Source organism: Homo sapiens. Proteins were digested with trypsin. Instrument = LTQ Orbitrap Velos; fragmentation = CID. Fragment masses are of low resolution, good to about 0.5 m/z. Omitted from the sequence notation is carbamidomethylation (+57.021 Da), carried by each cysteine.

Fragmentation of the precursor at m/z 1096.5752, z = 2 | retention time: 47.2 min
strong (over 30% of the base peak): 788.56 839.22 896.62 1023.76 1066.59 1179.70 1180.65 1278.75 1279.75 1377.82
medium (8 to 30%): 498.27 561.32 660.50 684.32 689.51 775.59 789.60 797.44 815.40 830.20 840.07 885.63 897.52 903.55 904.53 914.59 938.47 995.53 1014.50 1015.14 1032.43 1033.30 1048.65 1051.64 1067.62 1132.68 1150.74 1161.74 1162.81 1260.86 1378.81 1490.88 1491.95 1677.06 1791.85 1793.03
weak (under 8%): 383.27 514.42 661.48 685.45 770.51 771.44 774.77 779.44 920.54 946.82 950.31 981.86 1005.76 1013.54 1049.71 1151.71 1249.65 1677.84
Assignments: 561.32 -> y4 | 689.51 -> y5 +K | 788.56 -> y6 +V | 903.55 -> y7 +D | 1066.59 -> y8 +Y | 1179.70 -> y9 +L | 1278.75 -> y10 +V | 1377.82 -> y11 +V | 1490.88 -> y12 +L | 1677.06 -> y14 +GE | 839.22 -> y14²⁺ | 1791.85 -> y15 +D | 896.62 -> y15²⁺ | 981.86 -> y17²⁺ +AV | 1032.43 -> y18²⁺ +T | 815.40 -> b8 | 914.59 -> b9 +V | 1013.54 -> b10 +V | 1023.76 -> b18²⁺ | 770.51 -> y6-H2O | 1048.65 -> y8-H2O | 1161.74 -> y9-H2O | 830.20 -> y14-H2O²⁺ | 383.27 -> b4-H2O | 498.27 -> b5-H2O | 684.32 -> b7-H2O | 797.44 -> b8-H2O | 995.53 -> b10-H2O | 685.45 -> b7-H2O M+1 | 789.60 -> y6 M+1 | 904.53 -> y7 M+1 | 1049.71 -> y8-H2O M+1 | 1067.62 -> y8 M+1 | 1180.65 -> y9 M+1 | 1279.75 -> y10 M+1 | 1378.81 -> y11 M+1 | 1491.95 -> y12 M+1 | 1793.03 -> y15 M+1
ID: ETAVDGELVVLYDVKREEK, high
Modifications: none
Chemical formula: C96H158N24O34
Calculated mass: 2191.1372 Da
Precursor mass error: -0.6 ppm
Intensity explained: 79%
Source protein: Inter-alpha-trypsin inhibitor heavy chain H2 (ITIH2, P19823)
Location: 266-284
Taxon: Homo sapiens
Observed mass: 2191.136 Da